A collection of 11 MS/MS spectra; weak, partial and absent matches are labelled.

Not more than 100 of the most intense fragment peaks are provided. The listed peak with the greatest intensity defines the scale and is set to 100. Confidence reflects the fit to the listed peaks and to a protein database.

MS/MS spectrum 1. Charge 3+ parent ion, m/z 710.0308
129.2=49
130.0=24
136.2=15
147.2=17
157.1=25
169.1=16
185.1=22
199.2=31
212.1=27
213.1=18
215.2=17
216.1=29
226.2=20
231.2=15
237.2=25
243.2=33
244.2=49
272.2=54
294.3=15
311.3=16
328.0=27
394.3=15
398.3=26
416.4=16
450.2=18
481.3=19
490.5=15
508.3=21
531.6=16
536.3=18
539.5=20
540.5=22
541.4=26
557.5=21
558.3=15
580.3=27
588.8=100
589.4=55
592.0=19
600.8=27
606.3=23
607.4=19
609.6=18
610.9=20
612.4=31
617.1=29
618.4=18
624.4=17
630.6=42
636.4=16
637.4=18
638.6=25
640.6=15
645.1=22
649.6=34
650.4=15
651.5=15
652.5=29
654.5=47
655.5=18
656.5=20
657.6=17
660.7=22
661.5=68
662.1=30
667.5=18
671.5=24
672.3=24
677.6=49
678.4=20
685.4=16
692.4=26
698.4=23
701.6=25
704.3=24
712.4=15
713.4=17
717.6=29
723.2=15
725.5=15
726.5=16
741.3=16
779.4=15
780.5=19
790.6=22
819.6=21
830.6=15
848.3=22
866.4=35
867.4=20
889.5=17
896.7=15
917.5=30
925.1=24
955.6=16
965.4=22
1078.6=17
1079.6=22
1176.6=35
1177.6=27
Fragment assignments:
147.2 y1
244.2 y2
416.4 y4
630.6 y6
717.6 y7
830.6 y8
917.5 y9
617.1 y12++
606.3 b10++
649.6 b11++
129.2 y1-H2O
398.3 b6++ or y4-H2O
557.5 b10-H3PO4++ or y11-H2O++
667.5 y13++ or y18+++
677.6 parent-H3PO4+++
704.3 parent-H2O+++
Assignment: KHS[Phospho]PQHTTTLSLSTLATPK
Match confidence: favoured, 75%
Lower-ranked matches: KHSPQHT[Phospho]TTLSLSTLATPK, outside chance, 5%; KHSPQHTT[Phospho]TLSLSTLATPK, outside chance, 5%; KHSPQHTTT[Phospho]LSLSTLATPK, outside chance, 5%
Positional isomers that this scan does not fully resolve.

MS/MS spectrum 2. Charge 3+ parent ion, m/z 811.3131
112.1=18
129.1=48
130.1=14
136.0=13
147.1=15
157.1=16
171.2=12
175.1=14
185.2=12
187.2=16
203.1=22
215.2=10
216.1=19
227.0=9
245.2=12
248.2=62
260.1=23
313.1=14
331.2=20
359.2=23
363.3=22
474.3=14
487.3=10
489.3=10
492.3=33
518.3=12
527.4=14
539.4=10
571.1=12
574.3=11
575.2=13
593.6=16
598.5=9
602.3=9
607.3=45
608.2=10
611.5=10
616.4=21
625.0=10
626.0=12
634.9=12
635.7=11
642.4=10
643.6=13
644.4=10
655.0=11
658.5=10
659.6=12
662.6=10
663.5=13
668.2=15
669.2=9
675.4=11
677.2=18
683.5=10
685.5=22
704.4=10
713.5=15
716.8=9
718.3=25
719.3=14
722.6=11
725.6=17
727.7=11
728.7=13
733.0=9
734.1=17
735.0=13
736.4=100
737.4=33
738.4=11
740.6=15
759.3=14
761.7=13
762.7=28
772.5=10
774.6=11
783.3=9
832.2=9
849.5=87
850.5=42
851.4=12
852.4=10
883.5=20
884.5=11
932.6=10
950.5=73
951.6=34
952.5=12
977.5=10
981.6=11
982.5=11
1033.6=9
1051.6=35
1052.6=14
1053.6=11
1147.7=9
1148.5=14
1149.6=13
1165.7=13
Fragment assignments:
147.1 y1
248.2 y2
363.3 y3
492.3 y4
607.3 y5
736.4 y6
849.5 y7
950.5 y8
1051.6 y9
203.1 b2
260.1 b3
359.2 b4
487.3 b5
616.4 b6
783.3 b7
129.1 y1-H2O
718.3 y6-H2O
1033.6 y9-H2O
642.4 b12-H3PO4++
331.2 a4
733.0 b13-H2O++ or y13-H3PO4++
608.2 y5 isotope
737.4 y6 isotope
850.5 y7 isotope
951.6 y8 isotope
1052.6 y9 isotope
Assignment: SDGVKES[Phospho]SES[Phospho]TNTTIEDEDTK
Match confidence: uncertain, 40%
Lower-ranked matches: SDGVKES[Phospho]SEST[Phospho]NTTIEDEDTK, outside chance, 30%; SDGVKES[Phospho]S[Phospho]ESTNTTIEDEDTK, outside chance, 10%; SDGVKESS[Phospho]ES[Phospho]TNTTIEDEDTK, outside chance, 5%
Positional isomers that this scan does not fully resolve.

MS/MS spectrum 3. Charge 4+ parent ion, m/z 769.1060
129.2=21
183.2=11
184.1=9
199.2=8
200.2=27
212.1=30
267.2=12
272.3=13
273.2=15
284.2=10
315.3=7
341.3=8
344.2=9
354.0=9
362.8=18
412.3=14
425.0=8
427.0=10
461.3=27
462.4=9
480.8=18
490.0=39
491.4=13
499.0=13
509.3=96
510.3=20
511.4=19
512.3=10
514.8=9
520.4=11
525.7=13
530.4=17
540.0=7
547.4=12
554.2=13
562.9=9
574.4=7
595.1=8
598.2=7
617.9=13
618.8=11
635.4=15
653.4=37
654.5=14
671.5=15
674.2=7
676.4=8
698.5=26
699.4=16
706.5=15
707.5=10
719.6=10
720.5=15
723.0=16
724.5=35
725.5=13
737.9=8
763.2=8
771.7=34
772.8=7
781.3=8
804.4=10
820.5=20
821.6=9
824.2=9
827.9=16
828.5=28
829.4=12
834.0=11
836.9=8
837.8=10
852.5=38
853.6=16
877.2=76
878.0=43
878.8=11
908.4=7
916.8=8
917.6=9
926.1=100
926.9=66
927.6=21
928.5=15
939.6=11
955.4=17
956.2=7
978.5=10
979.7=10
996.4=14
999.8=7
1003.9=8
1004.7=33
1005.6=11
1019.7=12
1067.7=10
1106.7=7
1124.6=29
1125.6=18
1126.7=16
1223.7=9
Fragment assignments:
315.3 y3
412.3 y4
509.3 y5
676.4 y6
804.4 y7
820.5 y15++
926.1 y17++
267.2 b2
653.4 b6
724.5 b7
362.8 b7++
852.5 b8
427.0 b8++
996.4 b10
499.0 b10++
1067.7 b11
1124.6 b12
562.9 b12++
1223.7 b13
129.2 y1-H2O
491.4 y5-H2O
771.7 y15-H3PO4++
828.5 y16-H3PO4++
520.4 b5-H2O
635.4 b6-H2O
978.5 b10-H2O
1106.7 b12-H2O
706.5 b7-H2O or y7-H3PO4
877.2 y17-H3PO4++ or y16++
939.6 b9 or b20++
510.3 y5 isotope
654.5 b6 isotope
725.5 b7 isotope
853.6 b8 isotope
1125.6 b12 isotope
Assignment: EHASIDAQSGAGVPNPSTSAS[Phospho]PKKS[Phospho]PPPAK
Match confidence: favoured, 75%
Lower-ranked matches: EHASIDAQSGAGVPNPSTS[Phospho]ASPKKS[Phospho]PPPAK, outside chance, 10%; EHASIDAQSGAGVPNPS[Phospho]TSASPKKS[Phospho]PPPAK, outside chance, 5%
Positional isomers that this scan does not fully resolve.

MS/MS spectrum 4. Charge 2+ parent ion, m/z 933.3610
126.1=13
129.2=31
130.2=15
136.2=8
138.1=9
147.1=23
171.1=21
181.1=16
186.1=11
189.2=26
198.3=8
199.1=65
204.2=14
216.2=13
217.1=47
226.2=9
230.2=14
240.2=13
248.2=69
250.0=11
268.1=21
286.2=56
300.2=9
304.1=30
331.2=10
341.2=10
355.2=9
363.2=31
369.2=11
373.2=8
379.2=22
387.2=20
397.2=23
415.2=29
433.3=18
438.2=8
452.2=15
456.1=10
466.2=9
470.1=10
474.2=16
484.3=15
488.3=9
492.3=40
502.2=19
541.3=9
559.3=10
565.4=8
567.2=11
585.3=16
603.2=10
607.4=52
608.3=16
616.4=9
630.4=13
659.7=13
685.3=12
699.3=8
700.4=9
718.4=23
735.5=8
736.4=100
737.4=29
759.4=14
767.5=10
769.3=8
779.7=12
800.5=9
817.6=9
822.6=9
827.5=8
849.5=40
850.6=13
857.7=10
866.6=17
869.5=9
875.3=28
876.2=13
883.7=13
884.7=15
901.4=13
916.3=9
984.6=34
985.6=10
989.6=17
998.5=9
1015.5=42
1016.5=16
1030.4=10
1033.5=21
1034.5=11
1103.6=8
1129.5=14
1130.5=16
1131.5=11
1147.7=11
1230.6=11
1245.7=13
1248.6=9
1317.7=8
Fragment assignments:
147.1 y1
248.2 y2
363.2 y3
492.3 y4
607.4 y5
736.4 y6
849.5 y7
217.1 b2
304.1 b3
433.3 b4
735.5 b7
916.3 b8
1130.5 b10
129.2 y1-H2O
230.2 y2-H2O
474.2 y4-H2O
1033.5 y9-H3PO4
1248.6 y11-H3PO4
199.1 b2-H2O
286.2 b3-H2O
415.2 b4-H2O
502.2 b5-H2O
603.2 b6-H2O
189.2 a2
608.3 y5 isotope
737.4 y6 isotope
850.6 y7 isotope
1034.5 y9-H3PO4 isotope
Assignment: ESSESTNT[Phospho]TIEDEDTK
Match confidence: uncertain, 50%
Lower-ranked matches: ESSESTNTT[Phospho]IEDEDTK, uncertain, 50%
Positional isomers that this scan does not fully resolve.

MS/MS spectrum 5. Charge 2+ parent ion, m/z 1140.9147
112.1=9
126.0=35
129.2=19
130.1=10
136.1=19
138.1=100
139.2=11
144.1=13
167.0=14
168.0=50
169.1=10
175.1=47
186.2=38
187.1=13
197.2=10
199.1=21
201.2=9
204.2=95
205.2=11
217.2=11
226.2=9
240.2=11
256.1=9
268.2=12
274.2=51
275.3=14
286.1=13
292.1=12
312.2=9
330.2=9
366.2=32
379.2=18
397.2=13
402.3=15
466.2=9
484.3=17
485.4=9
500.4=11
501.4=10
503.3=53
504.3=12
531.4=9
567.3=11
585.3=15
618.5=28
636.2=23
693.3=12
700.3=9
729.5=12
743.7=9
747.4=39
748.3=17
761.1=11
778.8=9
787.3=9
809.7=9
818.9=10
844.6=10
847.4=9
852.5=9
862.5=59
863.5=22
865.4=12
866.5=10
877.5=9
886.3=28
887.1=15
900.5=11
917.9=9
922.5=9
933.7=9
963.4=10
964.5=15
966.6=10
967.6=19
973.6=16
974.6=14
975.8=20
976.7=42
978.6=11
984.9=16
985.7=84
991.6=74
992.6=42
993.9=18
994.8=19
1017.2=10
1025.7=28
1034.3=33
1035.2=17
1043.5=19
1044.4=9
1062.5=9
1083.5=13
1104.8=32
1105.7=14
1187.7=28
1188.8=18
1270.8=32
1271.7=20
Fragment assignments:
175.1 y1
274.2 y2
402.3 y3
503.3 y4
618.5 y5
747.4 y6
862.5 y7
991.6 y8
1104.8 y9
217.2 b2
256.1 y2-H2O
729.5 y6-H2O
199.1 b2-H2O
286.1 b3-H3PO4
366.2 b3-H2O
504.3 y4 isotope
748.3 y6 isotope
863.5 y7 isotope
992.6 y8 isotope
1105.7 y9 isotope
Assignment: ESS[Phospho]ES[Phospho]T[Phospho]NTTIEDEDTKVR
Match confidence: outside chance, 25%
Lower-ranked matches: ESS[Phospho]EST[Phospho]NTT[Phospho]IEDEDTKVR, outside chance, 15%; ESS[Phospho]ES[Phospho]TNTT[Phospho]IEDEDTKVR, outside chance, 15%; ESS[Phospho]ES[Phospho]TNT[Phospho]TIEDEDTKVR, outside chance, 10%; anything else, outside chance, 35%
Positional isomers that this scan does not fully resolve.

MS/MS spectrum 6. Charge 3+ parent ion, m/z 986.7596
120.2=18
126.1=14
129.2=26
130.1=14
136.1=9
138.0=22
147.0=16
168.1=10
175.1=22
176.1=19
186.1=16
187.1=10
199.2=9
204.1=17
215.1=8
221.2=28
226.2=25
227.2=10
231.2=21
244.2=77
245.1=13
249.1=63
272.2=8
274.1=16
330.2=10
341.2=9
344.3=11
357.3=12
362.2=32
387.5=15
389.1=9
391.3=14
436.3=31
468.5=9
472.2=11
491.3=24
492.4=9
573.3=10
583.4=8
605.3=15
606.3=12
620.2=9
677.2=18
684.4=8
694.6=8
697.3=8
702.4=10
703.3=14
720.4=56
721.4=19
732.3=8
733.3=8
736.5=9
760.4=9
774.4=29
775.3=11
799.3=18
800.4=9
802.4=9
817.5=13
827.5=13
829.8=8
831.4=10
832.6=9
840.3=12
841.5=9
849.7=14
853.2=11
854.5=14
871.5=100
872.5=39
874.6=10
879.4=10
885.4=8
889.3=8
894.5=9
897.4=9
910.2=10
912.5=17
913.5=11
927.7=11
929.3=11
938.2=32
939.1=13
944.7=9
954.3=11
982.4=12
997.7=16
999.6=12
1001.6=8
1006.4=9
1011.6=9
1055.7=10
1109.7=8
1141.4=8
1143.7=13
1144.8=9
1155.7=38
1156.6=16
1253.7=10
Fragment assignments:
175.1 y1
391.3 y3
620.2 y6
677.2 y7
774.4 y8
871.5 y9
436.3 y9++
1055.7 y20++
938.2 y27+++
249.1 b2
362.2 b3
982.4 y10-NH3
732.3 b7-H2O
831.4 b8-H2O
954.3 parent-H3PO4+++
775.3 y8 isotope
872.5 y9 isotope
Assignment: FTIDSDAVSASSPEKES[Phospho]QQPPGGGDTDR
Match confidence: favoured, 70%
Lower-ranked matches: FTIDSDAVSASS[Phospho]PEKESQQPPGGGDTDR, outside chance, 20%
Positional isomers that this scan does not fully resolve.

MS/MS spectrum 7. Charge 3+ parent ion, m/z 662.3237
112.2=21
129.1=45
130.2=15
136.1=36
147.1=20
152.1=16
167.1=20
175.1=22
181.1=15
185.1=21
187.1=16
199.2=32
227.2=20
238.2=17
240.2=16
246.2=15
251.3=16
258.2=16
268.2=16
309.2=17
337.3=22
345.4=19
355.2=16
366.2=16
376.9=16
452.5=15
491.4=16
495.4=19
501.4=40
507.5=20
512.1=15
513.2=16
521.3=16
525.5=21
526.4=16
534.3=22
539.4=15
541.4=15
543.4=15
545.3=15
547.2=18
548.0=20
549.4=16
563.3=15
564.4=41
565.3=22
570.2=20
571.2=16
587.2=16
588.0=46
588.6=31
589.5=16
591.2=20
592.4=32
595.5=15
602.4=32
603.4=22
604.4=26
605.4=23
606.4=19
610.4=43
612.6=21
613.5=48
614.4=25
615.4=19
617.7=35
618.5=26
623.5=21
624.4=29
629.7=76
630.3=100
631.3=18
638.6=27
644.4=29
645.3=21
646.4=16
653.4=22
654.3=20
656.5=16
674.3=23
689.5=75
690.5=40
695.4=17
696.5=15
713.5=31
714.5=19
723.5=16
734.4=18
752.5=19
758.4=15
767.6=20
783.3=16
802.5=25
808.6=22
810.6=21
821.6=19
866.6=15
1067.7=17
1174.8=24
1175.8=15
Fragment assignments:
175.1 y1
501.4 y4
602.4 y5
689.5 y6
345.4 y6++
802.5 y7
452.5 y8++
539.4 y10++
588.0 y11++
638.6 y12++
723.5 y14++
810.6 y16++
366.2 b3
592.4 b12++
167.1 b2-H3PO4
268.2 b3-H3PO4
355.2 b4-H3PO4
543.4 b12-H3PO4++
629.7 parent-H3PO4+++
690.5 y6 isotope
Assignment: S[Phospho]PTSSVATPSSTISTPTKR
Match confidence: favoured, 70%
Lower-ranked matches: SPT[Phospho]SSVATPSSTISTPTKR, outside chance, 10%; SPTSS[Phospho]VATPSSTISTPTKR, outside chance, 5%; SPTSSVAT[Phospho]PSSTISTPTKR, outside chance, 5%
Positional isomers that this scan does not fully resolve.

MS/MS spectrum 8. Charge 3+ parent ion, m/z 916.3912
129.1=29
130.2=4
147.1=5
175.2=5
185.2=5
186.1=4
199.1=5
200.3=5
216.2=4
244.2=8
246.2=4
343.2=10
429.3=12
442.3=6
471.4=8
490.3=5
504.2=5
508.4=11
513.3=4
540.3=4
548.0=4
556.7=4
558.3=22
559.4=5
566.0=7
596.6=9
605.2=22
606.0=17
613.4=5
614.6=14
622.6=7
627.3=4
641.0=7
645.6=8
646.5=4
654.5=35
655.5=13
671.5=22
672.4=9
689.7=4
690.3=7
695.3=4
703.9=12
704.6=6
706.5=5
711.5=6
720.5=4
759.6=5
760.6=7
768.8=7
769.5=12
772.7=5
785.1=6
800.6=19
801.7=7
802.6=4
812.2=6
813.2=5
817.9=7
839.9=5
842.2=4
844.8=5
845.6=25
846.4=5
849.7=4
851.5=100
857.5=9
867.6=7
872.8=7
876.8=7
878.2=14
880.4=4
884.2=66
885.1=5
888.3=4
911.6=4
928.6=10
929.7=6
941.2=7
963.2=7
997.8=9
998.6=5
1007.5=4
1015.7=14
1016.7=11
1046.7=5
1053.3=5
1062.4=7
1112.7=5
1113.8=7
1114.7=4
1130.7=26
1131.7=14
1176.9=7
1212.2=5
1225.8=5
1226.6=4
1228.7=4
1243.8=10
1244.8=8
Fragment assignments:
175.2 y1
769.5 y6
1228.7 y10
200.3 b2
429.3 b4
654.5 b11++
703.9 b12++
244.2 y2-H3PO4
343.2 y3-H3PO4
471.4 y4-H3PO4
800.6 y7-H3PO4
928.6 y8-H3PO4
1015.7 y9-H3PO4
508.4 y9-H3PO4++
1130.7 y10-H3PO4
1243.8 y11-H3PO4
622.6 y11-H3PO4++
627.3 b6-H2O
1007.5 b9-H2O
548.0 b10-H3PO4++
605.2 b11-H3PO4++
711.5 b13-H3PO4++
768.8 b14-H3PO4++
941.2 b17-H3PO4++
997.8 b18-H3PO4++
558.3 b5 or y5-H3PO4
671.5 y6-H3PO4 or y11++
884.2 parent-H3PO4+++
801.7 y7-H3PO4 isotope
929.7 y8-H3PO4 isotope
1016.7 y9-H3PO4 isotope
1131.7 y10-H3PO4 isotope
1244.8 y11-H3PO4 isotope
Assignment: KANDESNEHS[Phospho]DVIDSQELSKVS[Phospho]R
Match confidence: uncertain, 60%
Lower-ranked matches: KANDES[Phospho]NEHSDVIDSQELSKVS[Phospho]R, outside chance, 30%
Positional isomers that this scan does not fully resolve.

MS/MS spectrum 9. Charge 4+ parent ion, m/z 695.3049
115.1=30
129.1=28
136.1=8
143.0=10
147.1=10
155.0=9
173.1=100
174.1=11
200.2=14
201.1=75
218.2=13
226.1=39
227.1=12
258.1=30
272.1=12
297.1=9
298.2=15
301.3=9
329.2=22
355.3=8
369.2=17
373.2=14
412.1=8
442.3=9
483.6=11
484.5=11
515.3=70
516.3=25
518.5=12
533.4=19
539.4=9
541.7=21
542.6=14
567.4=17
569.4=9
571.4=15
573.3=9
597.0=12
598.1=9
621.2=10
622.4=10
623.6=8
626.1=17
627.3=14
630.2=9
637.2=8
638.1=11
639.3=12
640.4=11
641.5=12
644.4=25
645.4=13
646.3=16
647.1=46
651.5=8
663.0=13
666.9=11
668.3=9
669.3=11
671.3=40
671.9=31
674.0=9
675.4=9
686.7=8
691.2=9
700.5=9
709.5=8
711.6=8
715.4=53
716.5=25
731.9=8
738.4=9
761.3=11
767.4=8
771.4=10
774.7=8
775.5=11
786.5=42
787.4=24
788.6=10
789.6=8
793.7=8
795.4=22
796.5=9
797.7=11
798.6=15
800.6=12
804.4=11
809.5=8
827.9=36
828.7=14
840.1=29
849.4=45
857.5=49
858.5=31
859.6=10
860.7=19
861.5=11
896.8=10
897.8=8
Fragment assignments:
147.1 y1
218.2 y2
515.3 y5
644.4 y6
715.4 y7
786.5 y8
857.5 y9
201.1 b2
258.1 b3
329.2 b4
200.2 y2-H2O
731.9 b14-H2O++
173.1 a2
671.3 parent-H3PO4++++
516.3 y5 isotope
645.4 y6 isotope
716.5 y7 isotope
787.4 y8 isotope
858.5 y9 isotope
Assignment: AEGAATEEEGT[Phospho]PKESEPQAAAEPAEAK
Match confidence: favoured, 70%
Lower-ranked matches: AEGAATEEEGTPKES[Phospho]EPQAAAEPAEAK, outside chance, 30%
Positional isomers that this scan does not fully resolve.

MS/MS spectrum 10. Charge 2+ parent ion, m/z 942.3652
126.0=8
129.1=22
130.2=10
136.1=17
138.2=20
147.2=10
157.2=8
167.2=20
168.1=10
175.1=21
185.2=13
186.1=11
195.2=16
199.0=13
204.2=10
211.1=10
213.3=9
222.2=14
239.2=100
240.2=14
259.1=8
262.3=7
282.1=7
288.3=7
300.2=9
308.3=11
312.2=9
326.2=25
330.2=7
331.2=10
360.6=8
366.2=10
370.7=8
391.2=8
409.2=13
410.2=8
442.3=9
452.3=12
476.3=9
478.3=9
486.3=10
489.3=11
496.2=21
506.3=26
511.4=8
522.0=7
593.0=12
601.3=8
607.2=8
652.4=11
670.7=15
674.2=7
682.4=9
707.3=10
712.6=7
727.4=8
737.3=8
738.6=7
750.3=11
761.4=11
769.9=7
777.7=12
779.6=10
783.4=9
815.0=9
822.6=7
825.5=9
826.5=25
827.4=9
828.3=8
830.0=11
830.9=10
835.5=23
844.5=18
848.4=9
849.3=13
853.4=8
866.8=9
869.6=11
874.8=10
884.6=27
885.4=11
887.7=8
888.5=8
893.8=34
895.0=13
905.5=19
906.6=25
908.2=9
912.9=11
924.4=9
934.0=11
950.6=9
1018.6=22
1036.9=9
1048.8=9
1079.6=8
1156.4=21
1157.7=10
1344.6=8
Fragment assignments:
175.1 y1
262.3 y2
506.3 y4
239.2 b2
326.2 b3
601.3 b6
157.2 y1-H2O
391.2 y3-H2O
489.3 y4-NH3
761.4 y7-H3PO4
848.4 y8-H3PO4
905.5 y9-H3PO4
1018.6 y10-H3PO4
496.2 b5-H2O
750.3 b7-H2O
783.4 b8-H3PO4
211.1 a2
486.3 a5
853.4 a8
409.2 y3 or b4-H2O
893.8 parent-H3PO4++
Assignment: THSTSSS[Phospho]LGSGES[Phospho]PFSR
Match confidence: uncertain, 45%
Lower-ranked matches: THSTSSS[Phospho]LGS[Phospho]GESPFSR, outside chance, 30%; THSTS[Phospho]SSLGSGES[Phospho]PFSR, outside chance, 10%; THSTS[Phospho]SSLGS[Phospho]GESPFSR, outside chance, 5%
Positional isomers that this scan does not fully resolve.

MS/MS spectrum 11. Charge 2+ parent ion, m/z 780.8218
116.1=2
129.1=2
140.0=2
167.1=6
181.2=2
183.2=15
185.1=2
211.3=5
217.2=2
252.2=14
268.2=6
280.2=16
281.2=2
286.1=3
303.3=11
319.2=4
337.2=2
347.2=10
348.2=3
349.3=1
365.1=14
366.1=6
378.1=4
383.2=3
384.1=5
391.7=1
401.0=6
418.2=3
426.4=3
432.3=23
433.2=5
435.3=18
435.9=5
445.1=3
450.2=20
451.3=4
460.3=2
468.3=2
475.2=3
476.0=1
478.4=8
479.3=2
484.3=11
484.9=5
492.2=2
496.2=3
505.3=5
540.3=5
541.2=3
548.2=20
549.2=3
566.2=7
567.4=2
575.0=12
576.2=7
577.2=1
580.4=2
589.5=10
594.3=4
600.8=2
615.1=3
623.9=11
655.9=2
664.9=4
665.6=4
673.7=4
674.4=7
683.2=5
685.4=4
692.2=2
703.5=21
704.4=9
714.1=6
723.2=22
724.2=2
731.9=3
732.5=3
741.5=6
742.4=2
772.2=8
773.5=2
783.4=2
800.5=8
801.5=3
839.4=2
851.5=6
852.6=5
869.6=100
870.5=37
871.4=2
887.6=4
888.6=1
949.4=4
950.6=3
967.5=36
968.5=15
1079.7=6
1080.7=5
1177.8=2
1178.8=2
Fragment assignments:
303.3 y2
418.2 y3
505.3 y4
703.5 y6
870.5 y7
967.5 y8
484.3 y8++
384.1 b3
594.3 b5
129.1 y1-H2O
685.4 y6-H2O
869.6 y8-H3PO4
949.4 y8-H2O
435.3 y8-H3PO4++
1079.7 y10-H3PO4
623.9 y11-H3PO4++
286.1 b3-H3PO4
383.2 b4-H3PO4
496.2 b5-H3PO4
566.2 a5
589.5 y10++ or y5-NH3
704.4 y6 isotope
871.4 y7 isotope
968.5 y8 isotope
Assignment: ESS[Phospho]PIPS[Phospho]PTSDRK
Match confidence: favoured, 75%
Lower-ranked matches: ESS[Phospho]PIPSPT[Phospho]SDRK, outside chance, 15%; ESS[Phospho]PIPSPTS[Phospho]DRK, outside chance, 10%
Positional isomers that this scan does not fully resolve.

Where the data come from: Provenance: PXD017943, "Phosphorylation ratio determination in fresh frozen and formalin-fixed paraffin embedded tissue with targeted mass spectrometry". Source organism: Homo sapiens. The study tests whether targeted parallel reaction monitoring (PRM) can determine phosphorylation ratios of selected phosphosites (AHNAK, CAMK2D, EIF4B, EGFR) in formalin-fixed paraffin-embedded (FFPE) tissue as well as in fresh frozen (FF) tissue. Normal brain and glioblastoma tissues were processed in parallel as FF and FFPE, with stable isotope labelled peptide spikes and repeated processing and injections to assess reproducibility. Instrument of acquisition: Orbitrap Fusion Lumos. Expect fragment mass errors of up to 0.5 m/z.